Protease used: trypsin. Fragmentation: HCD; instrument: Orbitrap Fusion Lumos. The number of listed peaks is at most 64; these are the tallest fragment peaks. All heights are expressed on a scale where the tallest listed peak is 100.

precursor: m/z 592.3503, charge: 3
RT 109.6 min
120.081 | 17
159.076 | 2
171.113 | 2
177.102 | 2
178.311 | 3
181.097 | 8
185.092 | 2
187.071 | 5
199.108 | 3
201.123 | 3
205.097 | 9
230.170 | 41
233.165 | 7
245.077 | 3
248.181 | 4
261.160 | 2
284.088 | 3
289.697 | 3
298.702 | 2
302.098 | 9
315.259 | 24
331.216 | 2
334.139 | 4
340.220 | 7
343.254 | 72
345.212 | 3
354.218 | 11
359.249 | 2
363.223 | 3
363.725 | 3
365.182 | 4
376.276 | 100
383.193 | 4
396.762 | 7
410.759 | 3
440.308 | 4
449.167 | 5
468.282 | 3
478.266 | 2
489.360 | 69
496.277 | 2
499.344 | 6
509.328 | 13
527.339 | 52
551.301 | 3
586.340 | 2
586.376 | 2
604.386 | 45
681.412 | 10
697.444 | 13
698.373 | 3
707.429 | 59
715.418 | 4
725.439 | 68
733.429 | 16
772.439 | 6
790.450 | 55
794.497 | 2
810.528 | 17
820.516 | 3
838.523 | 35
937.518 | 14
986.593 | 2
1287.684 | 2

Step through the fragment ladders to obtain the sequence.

The precursor ion at m/z 592.3503 carries charge 3+, so its neutral mass is 1774.029 Da.

Reading from the C-terminal end, the y series starts at water plus a proton (19.018):
y1 376.276: +357.258 = K(+229.16)
y2 489.360: +113.084 = L/I
y3 604.386: +115.026 = D
y4 733.429: +129.043 = E
y5 790.450: +57.021 = G
y6 937.518: +147.068 = F
Step from the last y ion to MH+: 837.52 = a gap, left open

b ladder, starting at 1.007 for a proton, read from the N-terminus:
b1 343.254: +342.247 = L/I with the terminal +229.16
b2 440.308: +97.054 = P
b3 527.339: +87.031 = S
b5 725.439: +198.100 = a gap consistent with P + T
b6 838.523: +113.084 = L/I

The steps fix [TMT6plex]-LPS[gap 198.100]LFGEDLK[TMT6plex], where a mass stands for residues that they leave open. Mass does not tell L from I, so L stands for either.

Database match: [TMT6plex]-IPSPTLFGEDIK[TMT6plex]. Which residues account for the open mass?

The gap of 198.100 is PT, calculated 198.100.
Total: 1774.028 Da calculated, 1774.029 Da from the precursor.

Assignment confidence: 0.99
Ions assigned:
120.08: immonium F
159.08: int. GE-CO
171.11: int. PT-CO
177.10: int. FG-CO
181.10: int. PT-H2O
185.09: int. PS
187.07: int. GE
199.11: int. PT
205.10: int. FG
230.17: whole tag
233.17: int. LF-CO
245.08: int. ED
261.16: int. LF
284.09: int. GED-H2O
302.10: int. GED
315.26: a(1)
334.14: int. FGE
343.25: b(1)
359.25: y(1)-NH3
376.28: y(1)
383.19: int. PSPT
440.31: b(2)
449.17: int. FGED
478.27: y(11)(3+)
489.36: y(2)
496.28: int. PSPTL
499.34: a(3)
509.33: b(3)-H2O
527.34: b(3)
586.34: precursor-H2O(3+)
586.38: y(3)-H2O
604.39: y(3)
697.44: a(5)
707.43: b(5)-H2O
715.42: y(4)-H2O
725.44: b(5)
733.43: y(4)
772.44: y(5)-H2O
790.45: y(5)
810.53: a(6)
820.52: b(6)-H2O
838.52: b(6)
937.52: y(6)